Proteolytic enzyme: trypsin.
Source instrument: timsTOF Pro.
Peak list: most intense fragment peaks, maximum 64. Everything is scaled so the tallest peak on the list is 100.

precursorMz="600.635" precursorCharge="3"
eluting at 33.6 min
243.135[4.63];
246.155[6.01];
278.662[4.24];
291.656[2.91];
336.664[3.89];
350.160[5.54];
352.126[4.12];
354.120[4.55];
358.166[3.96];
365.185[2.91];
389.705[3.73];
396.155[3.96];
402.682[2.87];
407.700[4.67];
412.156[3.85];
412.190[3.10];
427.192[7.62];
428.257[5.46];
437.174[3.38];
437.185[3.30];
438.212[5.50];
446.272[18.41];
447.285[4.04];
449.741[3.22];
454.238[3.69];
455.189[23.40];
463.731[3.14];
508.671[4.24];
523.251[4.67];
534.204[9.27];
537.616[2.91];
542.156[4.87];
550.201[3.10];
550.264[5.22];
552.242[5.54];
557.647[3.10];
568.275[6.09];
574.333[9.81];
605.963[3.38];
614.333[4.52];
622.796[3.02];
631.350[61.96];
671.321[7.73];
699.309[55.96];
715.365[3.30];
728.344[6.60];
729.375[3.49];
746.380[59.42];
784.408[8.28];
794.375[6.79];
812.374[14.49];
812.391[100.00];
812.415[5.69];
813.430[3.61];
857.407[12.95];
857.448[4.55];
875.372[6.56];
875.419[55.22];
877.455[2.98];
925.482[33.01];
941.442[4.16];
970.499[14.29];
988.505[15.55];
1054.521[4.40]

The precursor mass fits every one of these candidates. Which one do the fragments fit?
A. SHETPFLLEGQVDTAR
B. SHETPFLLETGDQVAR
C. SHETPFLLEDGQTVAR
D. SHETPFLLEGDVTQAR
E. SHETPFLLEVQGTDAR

Choose C, SHETPFLLEDGQTVAR.

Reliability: confident
Peak annotations: internal LE at 243.135 | y2 at 246.155 | y5-18^2 at 278.662 | b6^2 at 350.160 | y7-17^2 at 365.185 | a4 at 427.192 | y4-18 at 428.257 | b4-18 at 437.174 | y8^2 at 438.212 | y4 at 446.272 | b8-18^2 at 454.238 | b4 at 455.189 | b5 at 552.242 | y5 at 574.333 | y6-17 at 614.333 | y6 at 631.350 | b6 at 699.309 | y13-17^2 at 715.365 | b13^2 at 728.344 | y7 at 746.380 | b7-18 at 794.375 | b7 at 812.391 | y8-18 at 857.407 | y8 at 875.419 | b8 at 925.482 | y9-18 at 970.499 | y9 at 988.505 | b9 at 1054.521